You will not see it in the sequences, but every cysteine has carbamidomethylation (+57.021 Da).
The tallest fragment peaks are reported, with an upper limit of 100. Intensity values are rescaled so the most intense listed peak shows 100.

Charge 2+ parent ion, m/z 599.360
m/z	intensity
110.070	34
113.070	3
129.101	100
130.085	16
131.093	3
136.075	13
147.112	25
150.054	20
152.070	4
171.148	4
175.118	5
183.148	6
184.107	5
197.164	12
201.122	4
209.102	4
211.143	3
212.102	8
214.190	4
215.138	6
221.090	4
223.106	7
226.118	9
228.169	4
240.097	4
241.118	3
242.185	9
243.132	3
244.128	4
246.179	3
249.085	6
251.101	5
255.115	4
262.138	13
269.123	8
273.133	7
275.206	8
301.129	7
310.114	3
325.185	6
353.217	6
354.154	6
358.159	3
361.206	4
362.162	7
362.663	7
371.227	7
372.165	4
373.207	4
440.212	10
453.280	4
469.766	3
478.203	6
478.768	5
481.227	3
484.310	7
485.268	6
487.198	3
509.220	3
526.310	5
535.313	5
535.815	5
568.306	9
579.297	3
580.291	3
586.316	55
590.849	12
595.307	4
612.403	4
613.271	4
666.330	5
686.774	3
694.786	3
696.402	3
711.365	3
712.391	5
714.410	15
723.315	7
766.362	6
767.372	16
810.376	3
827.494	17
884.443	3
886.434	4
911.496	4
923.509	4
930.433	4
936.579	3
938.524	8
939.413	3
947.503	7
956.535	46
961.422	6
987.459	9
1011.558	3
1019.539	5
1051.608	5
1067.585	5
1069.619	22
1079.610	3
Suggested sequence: KIEIKPQVDK - 0.99
Modified residues: none
Formula: C54H96N14O16
Theoretical neutral mass: 1196.7129 Da
Share of listed intensity explained: 52%
Species: Flavobacterium johnsoniae
Precursor neutral mass: 1196.705 Da
Labelled peaks: y1-H2O = 129.101; y5 = 586.316; y8 = 956.535; y1 = 147.112; y9 = 1069.619; y7 = 827.494; y1-NH3 = 130.085; y6 = 714.410; y2 = 262.138; precursor-NH3 2+ = 590.849; internal-PQVD = 440.212; b2 = 242.185; y5-H2O = 568.306; y8-H2O = 938.524; b4 = 484.310; b3 = 371.227; internal-PQV = 325.185; b3-H2O = 353.217; y8 2+ = 478.768; b9 = 1051.608; y9 2+ isotope = 535.815; b9 2+ = 526.310; y9 2+ = 535.313; b5 = 612.403; y3 = 361.206; internal-KPQV = 453.280; y2-H2O = 244.128; a2 = 214.190; b8 = 936.579; y6-H2O = 696.402; y8-H2O 2+ = 469.766

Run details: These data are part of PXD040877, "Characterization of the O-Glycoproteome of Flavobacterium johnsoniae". Origin (species): Flavobacterium johnsoniae UW101. Experimental condition: strain: UW101; material: soluble fraction; extract: SDS-PAGE gel bands, trypsin digest. Enzymatic digestion was performed using trypsin. The experiment used Orbitrap Fusion Lumos as its mass spectrometer.